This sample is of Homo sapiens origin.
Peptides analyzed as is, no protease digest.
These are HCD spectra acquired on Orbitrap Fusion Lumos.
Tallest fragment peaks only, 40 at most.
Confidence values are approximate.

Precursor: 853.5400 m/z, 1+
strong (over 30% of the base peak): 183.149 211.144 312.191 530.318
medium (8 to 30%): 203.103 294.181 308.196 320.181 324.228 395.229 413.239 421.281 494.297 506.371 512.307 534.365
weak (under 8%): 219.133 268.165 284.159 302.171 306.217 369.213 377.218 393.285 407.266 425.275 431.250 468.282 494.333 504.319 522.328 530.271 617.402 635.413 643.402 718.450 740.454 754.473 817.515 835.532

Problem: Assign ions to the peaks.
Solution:
219.13,y2 +TV
320.18,y3 +T
530.32,y5 +PL
643.40,y6 +L
740.45,y7 +P
211.14,b2 +LP
324.23,b3 +L
421.28,b4 +P
534.37,b5 +L
635.41,b6 +T
302.17,y3-H2O
512.31,y5-H2O
617.40,b6-H2O
718.45,b7-H2O
183.15,a2
393.29,a4
506.37,a5
835.53,precursor-H2O
203.10,internal TT
294.18,internal PLT-H2O
308.20,internal PLP
312.19,internal PLT
413.24,internal PLTT
425.28,internal LPLT
522.33,internal PLPLT

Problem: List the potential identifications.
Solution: LPLPLTTV
P(correct): 99%

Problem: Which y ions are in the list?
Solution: y2, y3, y5, y6 and y7.

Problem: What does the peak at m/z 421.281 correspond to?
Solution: The peak at m/z 421.281 is the ion b4, which here means the first 4 residues (LPLP), charge 1+.

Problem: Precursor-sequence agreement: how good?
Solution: Theoretical m/z = 853.5393, thus error = +0.8 ppm.

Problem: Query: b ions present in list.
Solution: b2, b3, b4, b5 and b6.